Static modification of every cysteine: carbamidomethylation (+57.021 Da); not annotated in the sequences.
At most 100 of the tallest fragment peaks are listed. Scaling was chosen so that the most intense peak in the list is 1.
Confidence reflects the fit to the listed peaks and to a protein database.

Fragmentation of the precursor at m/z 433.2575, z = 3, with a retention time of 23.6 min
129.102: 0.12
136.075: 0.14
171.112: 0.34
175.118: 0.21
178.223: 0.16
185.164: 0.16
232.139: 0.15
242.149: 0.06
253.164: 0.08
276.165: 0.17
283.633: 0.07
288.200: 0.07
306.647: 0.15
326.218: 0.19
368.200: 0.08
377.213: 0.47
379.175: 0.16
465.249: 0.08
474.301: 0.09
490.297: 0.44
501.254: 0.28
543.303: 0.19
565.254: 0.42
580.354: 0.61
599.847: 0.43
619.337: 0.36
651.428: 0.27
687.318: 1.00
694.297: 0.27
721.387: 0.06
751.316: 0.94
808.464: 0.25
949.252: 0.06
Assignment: VLRPGGVELTTR
Confidence: confident
Modifications: none
Mass error: -0.5 ppm
Intensity explained: 41%
Backbone bonds with an ion: 9 of 11
Source protein: SAM-dependent methyltransferase (MSMEI_5167, I7GDW4)
Position in protein: 30-41
Protein's organism: Mycolicibacterium smegmatis
Neutral mass: 1296.751 Da
Ions assigned: 175.12 (y1), 185.16 (a2), 253.16 (b5-H2O++), 276.17 (y2), 368.20 (int(RPGG)), 377.21 (y3), 465.25 (y9++), 490.30 (y4), 543.30 (y10++), 580.35 (b6), 599.85 (y11++), 619.34 (y5), 808.46 (b8)

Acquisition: The sample was obtained from Mycolicibacterium smegmatis. Sample conditions: material: cells; genotype: ApeB-FLAG; treatment: anhydrotetracycline induction; dose: 10 ng/mL anhydrotetracycline; time: stationary phase (24 h); medium: Middlebrook 7H9 with 0.2% glycerol and 0.05% Tween 80; extract: anti-FLAG immunoprecipitation eluate. The proteins were cleaved with trypsin. Instrument used: Orbitrap Fusion Lumos. Fragmentation used: HCD.